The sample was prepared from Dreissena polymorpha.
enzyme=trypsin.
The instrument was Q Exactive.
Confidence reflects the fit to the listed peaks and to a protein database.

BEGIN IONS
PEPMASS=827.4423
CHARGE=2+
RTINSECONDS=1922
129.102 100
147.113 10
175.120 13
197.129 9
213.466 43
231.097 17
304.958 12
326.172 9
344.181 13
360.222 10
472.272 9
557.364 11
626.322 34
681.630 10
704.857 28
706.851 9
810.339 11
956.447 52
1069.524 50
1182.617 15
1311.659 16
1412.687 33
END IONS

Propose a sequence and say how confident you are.
KLTEIINTDHENVK 99%

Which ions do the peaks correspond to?
y1 (147.113), y3 (360.222), y5 (626.322), y8 (956.447), y9 (1069.524), y10 (1182.617), y11 (1311.659), y12 (1412.687), y12^2 (706.851), b4 (472.272), b12^2 (704.857), y1-18 (129.102), internal TE (231.097), internal LTE-18 (326.172), internal LTE (344.181)

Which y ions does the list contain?
y1, y3, y5, y8, y9, y10, y11 and y12.

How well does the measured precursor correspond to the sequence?
Theory gives m/z 827.4440; the error is then -2.0 ppm.

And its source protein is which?
Glycerol-3-phosphate dehydrogenase [NAD(+)] (DPMN_078479, A0A9D4BQ97), residues 50 to 63.

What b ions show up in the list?
b4 and b12.